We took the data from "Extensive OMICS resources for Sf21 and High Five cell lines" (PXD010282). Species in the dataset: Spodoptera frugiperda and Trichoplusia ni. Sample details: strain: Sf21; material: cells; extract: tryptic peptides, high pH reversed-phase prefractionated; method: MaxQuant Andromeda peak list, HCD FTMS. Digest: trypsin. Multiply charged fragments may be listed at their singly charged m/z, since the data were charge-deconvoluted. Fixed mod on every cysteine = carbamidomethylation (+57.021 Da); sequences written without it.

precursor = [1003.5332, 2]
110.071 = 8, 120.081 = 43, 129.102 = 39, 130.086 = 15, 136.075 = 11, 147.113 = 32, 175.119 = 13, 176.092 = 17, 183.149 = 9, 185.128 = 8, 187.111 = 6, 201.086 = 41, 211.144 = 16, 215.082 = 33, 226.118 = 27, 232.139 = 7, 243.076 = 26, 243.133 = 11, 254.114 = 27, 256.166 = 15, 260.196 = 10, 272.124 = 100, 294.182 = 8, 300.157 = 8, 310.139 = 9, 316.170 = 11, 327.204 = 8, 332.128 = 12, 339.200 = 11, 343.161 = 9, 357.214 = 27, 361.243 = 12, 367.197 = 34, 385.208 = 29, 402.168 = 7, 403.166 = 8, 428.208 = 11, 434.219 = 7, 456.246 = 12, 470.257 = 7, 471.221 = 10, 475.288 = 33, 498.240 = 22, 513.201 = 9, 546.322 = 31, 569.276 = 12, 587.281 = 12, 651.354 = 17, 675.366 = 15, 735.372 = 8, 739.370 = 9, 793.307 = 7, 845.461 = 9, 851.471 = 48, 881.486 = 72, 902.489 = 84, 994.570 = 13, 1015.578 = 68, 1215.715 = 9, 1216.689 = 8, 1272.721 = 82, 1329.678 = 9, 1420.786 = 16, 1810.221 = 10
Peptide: EAALMAFGSILGGLEANTLK
Match confidence: firm
Next best: n/a
PTMs: none
Molecular formula: C89H148N22O28S
Mass error: -1.8 ppm
Backbone bonds with an ion: 14 of 19
Annotation: 120.081 Imm-F | 129.102 y1-H2O | 130.086 y1-NH3 | 147.113 y1 | 185.128 internal AL | 201.086 b2 | 243.133 internal LE | 254.114 b3-H2O | 256.166 internal AAL | 260.196 y2 | 272.124 b3 | 300.157 internal GLE | 316.170 internal ALM | 357.214 a4 | 361.243 y3 | 367.197 b4-H2O | 385.208 b4 | 475.288 y4 | 498.240 b5-H2O | 546.322 y5 | 569.276 b6-H2O | 587.281 b6 | 675.366 y6 | 845.461 y8 | 902.489 y9 | 1015.578 y10 | 1272.721 y13